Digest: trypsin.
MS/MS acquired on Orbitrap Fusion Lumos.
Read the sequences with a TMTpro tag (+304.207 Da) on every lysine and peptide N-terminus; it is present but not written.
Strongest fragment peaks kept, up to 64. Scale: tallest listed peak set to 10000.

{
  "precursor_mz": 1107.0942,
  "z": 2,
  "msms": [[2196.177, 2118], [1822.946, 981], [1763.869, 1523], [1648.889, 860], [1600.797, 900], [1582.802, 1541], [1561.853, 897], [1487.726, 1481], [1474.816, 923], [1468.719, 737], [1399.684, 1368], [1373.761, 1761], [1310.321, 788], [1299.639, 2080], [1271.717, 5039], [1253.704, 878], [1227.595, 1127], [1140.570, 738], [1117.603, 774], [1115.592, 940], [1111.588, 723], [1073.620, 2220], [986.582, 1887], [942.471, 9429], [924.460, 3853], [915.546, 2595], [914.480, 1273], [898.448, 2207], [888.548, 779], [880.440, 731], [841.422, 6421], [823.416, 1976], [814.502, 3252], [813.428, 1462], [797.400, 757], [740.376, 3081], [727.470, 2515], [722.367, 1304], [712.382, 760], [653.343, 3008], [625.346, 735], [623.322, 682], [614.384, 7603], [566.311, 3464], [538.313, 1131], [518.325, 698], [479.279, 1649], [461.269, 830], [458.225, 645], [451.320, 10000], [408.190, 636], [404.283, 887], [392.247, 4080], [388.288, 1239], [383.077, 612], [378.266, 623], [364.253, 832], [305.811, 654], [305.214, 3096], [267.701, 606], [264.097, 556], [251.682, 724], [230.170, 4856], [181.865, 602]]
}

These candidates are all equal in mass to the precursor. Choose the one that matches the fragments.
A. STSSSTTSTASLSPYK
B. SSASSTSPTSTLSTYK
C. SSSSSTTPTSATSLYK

The answer is C. The number of matched b and y ions is 3 for A, 5 for B and 18 for C.

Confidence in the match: high
Interpreted peaks:
| m/z | ion |
|---|---|
| 451.32 | y1 +K |
| 614.38 | y2 +Y |
| 727.47 | y3 +L |
| 814.50 | y4 +S |
| 915.55 | y5 +T |
| 986.58 | y6 +A |
| 1073.62 | y7 +S |
| 1271.72 | y9 +PT |
| 392.25 | b1 +S |
| 479.28 | b2 +S |
| 566.31 | b3 +S |
| 653.34 | b4 +S |
| 740.38 | b5 +S |
| 841.42 | b6 +T |
| 942.47 | b7 +T |
| 1140.57 | b9 +PT |
| 1227.60 | b10 +S |
| 1399.68 | b12 +AT |
| 1253.70 | y9-H2O |
| 461.27 | b2-H2O |
| 722.37 | b5-H2O |
| 823.42 | b6-H2O |
| 924.46 | b7-H2O |
| 1468.72 | b13-H2O |
| 364.25 | a1 |
| 538.31 | a3 |
| 625.35 | a4 |
| 712.38 | a5 |
| 813.43 | a6 |
| 914.48 | a7 |
| 458.23 | int(PTSAT) |
| 305.21 | whole tag |